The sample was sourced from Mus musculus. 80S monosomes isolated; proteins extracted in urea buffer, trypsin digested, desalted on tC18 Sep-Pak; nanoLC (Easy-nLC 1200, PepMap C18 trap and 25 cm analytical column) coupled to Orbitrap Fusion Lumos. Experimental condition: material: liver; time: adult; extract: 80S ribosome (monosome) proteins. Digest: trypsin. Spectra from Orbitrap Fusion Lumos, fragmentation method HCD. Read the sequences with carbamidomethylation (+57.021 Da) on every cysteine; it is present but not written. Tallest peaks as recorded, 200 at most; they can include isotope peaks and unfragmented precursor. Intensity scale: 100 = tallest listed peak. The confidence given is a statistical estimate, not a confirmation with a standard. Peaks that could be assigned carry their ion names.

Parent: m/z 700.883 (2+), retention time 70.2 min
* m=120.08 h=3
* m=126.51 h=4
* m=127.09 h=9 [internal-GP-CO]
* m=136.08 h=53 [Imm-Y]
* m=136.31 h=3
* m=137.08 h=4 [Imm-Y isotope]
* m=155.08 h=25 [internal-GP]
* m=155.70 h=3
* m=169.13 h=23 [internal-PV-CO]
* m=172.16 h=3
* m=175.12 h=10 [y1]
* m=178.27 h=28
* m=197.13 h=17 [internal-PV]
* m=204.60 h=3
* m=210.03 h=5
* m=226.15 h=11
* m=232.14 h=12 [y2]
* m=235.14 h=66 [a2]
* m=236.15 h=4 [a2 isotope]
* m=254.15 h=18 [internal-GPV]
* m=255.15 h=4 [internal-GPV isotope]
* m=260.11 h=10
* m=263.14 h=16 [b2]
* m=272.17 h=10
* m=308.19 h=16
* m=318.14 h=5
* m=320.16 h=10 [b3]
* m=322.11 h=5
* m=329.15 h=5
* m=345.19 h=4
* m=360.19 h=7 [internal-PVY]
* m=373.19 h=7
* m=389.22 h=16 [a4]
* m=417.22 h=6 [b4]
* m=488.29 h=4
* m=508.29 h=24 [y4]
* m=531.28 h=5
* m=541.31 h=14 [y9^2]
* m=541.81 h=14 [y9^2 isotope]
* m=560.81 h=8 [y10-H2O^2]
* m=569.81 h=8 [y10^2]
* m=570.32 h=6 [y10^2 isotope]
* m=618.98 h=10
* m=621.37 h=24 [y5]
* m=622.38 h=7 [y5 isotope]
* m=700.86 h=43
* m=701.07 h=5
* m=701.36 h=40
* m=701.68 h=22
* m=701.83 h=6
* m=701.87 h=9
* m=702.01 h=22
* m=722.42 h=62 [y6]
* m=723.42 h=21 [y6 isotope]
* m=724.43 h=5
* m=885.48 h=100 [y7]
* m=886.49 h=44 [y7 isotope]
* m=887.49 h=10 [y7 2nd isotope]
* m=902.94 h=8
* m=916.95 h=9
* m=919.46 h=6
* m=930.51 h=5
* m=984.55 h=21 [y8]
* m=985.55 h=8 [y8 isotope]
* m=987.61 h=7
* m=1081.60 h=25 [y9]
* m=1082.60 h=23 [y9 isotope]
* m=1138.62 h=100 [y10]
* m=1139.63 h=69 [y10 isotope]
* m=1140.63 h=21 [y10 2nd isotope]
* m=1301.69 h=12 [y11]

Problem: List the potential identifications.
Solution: VYGPVYTLYLGR
Est. probability: 99%
Next best: none